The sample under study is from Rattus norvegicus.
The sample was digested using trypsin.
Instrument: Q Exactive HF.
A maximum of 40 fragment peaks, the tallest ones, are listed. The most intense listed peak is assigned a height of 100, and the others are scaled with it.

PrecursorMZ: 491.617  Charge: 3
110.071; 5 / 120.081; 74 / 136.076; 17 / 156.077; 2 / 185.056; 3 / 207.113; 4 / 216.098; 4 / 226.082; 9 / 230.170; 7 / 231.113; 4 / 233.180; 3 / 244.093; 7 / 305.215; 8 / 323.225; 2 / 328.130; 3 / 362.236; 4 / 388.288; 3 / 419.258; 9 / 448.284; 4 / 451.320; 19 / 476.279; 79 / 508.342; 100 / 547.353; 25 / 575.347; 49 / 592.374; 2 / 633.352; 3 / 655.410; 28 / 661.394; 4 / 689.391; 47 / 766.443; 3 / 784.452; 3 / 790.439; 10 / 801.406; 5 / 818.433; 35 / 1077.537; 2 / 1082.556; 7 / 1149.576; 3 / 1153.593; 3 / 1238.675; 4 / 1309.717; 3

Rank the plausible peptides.
[TMTpro]-GGGVNEFGK[TMTpro]
P(correct): 0.99
Other contenders: none close

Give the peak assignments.
- imm F, 120.081
- internal NE-CO, 216.098
- internal NE-H2O, 226.082
- internal NE, 244.093
- tag ion, 305.215
- b1, 362.236
- b2, 419.258
- a3, 448.284
- y1, 451.320
- b3, 476.279
- y2, 508.342
- a4, 547.353
- b4, 575.347
- y3, 655.410
- a5, 661.394
- b5, 689.391
- y4-H2O, 766.443
- y4, 784.452
- a6, 790.439
- b6-NH3, 801.406
- b6, 818.433

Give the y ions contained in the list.
y1, y2, y3 and y4.

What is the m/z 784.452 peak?
The peak at m/z 784.452 is assigned to y4, which represents the last 4 residues (EFGK), charge 1+.

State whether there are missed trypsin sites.
No missed cleavages.